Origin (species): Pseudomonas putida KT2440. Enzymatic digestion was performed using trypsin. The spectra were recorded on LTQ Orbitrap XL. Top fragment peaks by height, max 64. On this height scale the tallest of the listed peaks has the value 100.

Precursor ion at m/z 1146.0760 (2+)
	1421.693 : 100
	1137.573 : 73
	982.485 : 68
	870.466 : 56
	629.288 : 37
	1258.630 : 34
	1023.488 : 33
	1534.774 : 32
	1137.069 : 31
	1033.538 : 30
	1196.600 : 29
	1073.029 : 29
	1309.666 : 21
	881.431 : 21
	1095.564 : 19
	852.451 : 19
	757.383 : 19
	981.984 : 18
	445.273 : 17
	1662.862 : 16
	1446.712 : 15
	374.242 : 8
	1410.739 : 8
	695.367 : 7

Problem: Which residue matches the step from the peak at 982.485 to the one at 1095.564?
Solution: The distance between the peaks is 113.079, which fits the residue mass of leucine or isoleucine (L/I), 113.084.

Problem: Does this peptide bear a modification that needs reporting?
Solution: No, there is none to report.

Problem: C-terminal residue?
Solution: It is lysine (K).

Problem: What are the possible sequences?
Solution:
- AKEGQDKIYYLTGESYAQVK (confidence 99%)

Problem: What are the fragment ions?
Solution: 374.242 -> y3, 445.273 -> y4, 629.288 -> b6, 695.367 -> y6, 757.383 -> b7, 852.451 -> b8-18, 870.466 -> b8, 881.431 -> y8, 981.984 -> y17^2, 982.485 -> y9, 1023.488 -> b18^2, 1033.538 -> b9, 1073.029 -> b19^2, 1095.564 -> y10, 1137.069 -> p-18^2, 1137.573 -> p-17^2, 1196.600 -> b10, 1258.630 -> y11, 1309.666 -> b11, 1410.739 -> b12, 1421.693 -> y12, 1534.774 -> y13, 1662.862 -> y14

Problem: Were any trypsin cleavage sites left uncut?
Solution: 2, on the C-terminal side of K2 and K7.

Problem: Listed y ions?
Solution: y3, y4, y6, y8, y9, y10, y11, y12, y13, y14 and y17.